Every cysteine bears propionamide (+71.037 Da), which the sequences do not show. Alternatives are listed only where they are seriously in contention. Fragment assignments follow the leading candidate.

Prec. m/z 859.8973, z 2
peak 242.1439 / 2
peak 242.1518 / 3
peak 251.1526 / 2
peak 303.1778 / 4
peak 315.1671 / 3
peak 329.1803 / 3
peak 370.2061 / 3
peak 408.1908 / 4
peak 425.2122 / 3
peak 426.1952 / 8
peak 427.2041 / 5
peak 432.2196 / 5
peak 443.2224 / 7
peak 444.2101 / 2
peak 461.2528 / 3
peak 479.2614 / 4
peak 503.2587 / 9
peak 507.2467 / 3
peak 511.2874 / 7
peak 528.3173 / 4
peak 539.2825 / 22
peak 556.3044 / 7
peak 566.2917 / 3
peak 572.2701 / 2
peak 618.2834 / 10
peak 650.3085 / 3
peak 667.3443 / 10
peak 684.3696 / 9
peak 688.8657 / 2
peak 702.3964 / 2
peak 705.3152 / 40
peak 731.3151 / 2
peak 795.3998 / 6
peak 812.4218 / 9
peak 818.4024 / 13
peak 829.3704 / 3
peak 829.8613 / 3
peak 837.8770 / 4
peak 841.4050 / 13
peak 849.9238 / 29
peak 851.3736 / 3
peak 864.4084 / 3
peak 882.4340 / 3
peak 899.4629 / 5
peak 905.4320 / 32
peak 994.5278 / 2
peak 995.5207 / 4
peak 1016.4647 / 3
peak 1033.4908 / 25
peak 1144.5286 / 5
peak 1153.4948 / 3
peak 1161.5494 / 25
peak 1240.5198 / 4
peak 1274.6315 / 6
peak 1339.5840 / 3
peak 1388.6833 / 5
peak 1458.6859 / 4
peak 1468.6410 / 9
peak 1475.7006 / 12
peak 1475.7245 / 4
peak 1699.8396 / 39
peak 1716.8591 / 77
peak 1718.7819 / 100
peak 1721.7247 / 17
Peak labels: y10 at 1153.4948 | y11 at 1240.5198 | y12 at 1339.5840 | y13 at 1468.6410 | b2 at 251.1526 | b4 at 479.2614 | b5 at 566.2917 | b10++ at 507.2467 | b4-H2O at 461.2528 | parent-NH3++ at 851.3736 | parent at 1718.7819
Sequences that fit: {"HLEVSSASMAEDLCR": "fairly high"}
Modified residues: only the fixed ones
Error: +2.1 ppm
Intensity explained: 20%
Bonds covered: 5 of 14
From protein: GRIP1-associated protein 1 (GRIPAP1, Q4V328)
Observed mass: 1717.780 Da
Stretches of unproven order: H1-L2, S6-A10, E11-R15

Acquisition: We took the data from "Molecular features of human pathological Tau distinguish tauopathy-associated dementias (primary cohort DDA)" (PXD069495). The material is from Homo sapiens. Conditions of this sample: material: cerebral cortex; clinical group: chronic traumatic encephalopathy; extract: sarkosyl-insoluble fraction. Digestion enzyme: trypsin. The instrument used was timsTOF Pro.